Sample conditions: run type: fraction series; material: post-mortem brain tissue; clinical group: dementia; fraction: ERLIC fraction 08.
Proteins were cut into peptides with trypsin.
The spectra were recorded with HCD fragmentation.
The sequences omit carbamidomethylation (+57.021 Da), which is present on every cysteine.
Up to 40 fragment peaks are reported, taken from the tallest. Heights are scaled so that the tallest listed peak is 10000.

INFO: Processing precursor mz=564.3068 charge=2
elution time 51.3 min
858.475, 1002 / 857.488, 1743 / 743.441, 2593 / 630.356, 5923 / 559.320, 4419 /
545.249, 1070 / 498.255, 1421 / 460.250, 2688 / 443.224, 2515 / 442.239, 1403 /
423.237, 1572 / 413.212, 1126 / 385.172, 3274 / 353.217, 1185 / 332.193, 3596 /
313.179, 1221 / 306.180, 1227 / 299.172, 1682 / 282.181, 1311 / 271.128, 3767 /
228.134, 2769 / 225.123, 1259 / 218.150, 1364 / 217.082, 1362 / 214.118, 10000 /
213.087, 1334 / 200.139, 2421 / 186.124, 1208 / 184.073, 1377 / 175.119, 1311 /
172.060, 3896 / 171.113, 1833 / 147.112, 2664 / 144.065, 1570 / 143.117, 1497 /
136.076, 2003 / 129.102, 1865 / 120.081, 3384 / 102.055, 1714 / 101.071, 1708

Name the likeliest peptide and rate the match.
1. [Acetyl]-EVNLAVQNAK: 99%

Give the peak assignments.
Q immonium at 101.07, E immonium at 102.06, y1-H2O at 129.10, AV-CO internal at 143.12, a1 at 144.07, y1 at 147.11, AV internal at 171.11, b1 at 172.06, VN-CO internal at 186.12, y2-H2O at 200.14, VN internal at 214.12, y2 at 218.15, NL internal at 228.13, b2 at 271.13, NLA internal at 299.17, y3 at 332.19, b3 at 385.17, AVQN internal at 413.21, y4-H2O at 442.24, y4-NH3 at 443.22, y4 at 460.25, b4 at 498.26, y5 at 559.32, y6 at 630.36, y7 at 743.44, y8 at 857.49

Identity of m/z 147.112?
The ion y1 gives the peak at m/z 147.112; it corresponds to the last residue (K), charge 1+.

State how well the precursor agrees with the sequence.
Calc. m/z 564.3064, error +0.7 ppm.

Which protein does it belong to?
4-trimethylaminobutyraldehyde dehydrogenase (ALDH9A1, P49189), residues 50 to 59.